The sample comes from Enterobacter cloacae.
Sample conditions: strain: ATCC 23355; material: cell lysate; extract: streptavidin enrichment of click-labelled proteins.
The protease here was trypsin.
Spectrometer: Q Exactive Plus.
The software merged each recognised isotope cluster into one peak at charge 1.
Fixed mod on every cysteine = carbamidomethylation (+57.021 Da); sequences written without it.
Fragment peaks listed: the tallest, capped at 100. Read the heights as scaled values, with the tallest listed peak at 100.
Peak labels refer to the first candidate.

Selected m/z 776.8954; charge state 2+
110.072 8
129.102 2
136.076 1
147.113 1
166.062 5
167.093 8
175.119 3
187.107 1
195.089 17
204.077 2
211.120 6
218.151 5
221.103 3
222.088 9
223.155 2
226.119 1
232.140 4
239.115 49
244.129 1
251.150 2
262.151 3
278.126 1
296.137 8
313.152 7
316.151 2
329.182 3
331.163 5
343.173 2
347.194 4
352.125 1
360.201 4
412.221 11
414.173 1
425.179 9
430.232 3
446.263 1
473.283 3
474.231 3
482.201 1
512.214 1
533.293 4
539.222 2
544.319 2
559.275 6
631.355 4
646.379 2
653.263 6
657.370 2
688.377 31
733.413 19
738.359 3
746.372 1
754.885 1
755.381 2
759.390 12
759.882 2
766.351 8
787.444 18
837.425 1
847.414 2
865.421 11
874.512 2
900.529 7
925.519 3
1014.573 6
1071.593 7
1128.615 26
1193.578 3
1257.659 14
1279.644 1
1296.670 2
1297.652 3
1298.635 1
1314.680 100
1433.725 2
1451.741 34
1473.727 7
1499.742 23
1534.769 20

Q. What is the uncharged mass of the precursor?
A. Computed: 1551.776 Da. Method: (m/z − 1.00728) × 2.

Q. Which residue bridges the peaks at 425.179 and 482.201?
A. A residue mass of 57.021, that of glycine (G), matches the observed gap of 57.022.

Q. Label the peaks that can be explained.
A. y1 +R 175.119; y2 +G 232.140; y3 +Q 360.201; y4 +L 473.283; y5 +A 544.319; y6 +S 631.355; y7 +G 688.377; y8 +V 787.444; y9 +L 900.529; y10 +N 1014.573; y11 +G 1071.593; y12 +G 1128.615; y13 +E 1257.659; y14 +G 1314.680; y15 +H 1451.741; b2 +TH 239.115; b3 +G 296.137; b4 +E 425.179; b5 +G 482.201; b6 +G 539.222; b7 +N 653.263; b8 +L 766.351; b9 +V 865.421; y3-NH3 343.173; y14-H2O 1296.670; y14-NH3 1297.652; y15-H2O 1433.725; b2-H2O 221.103; b3-H2O 278.126; b9-H2O 847.414; a2 211.120; a8 738.359; a9 837.425; HG-CO internal 167.093; HG internal 195.089; VGS-H2O internal 226.119; VGS internal 244.129; GSAL internal 329.182; H immonium 110.072

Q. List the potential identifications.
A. THGEGGNLVGSALQGR
ID confidence: 0.99

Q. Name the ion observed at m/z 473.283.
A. m/z: 473.283 | Ion: y4 | Description: the last 4 residues (LQGR), charge 1+

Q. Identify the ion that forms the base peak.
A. The annotation at m/z 1314.680 is y14, which stands for the last 14 residues (GEGGNLVGSALQGR), charge 1+.

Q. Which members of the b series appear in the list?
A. b2, b3, b4, b5, b6, b7, b8 and b9.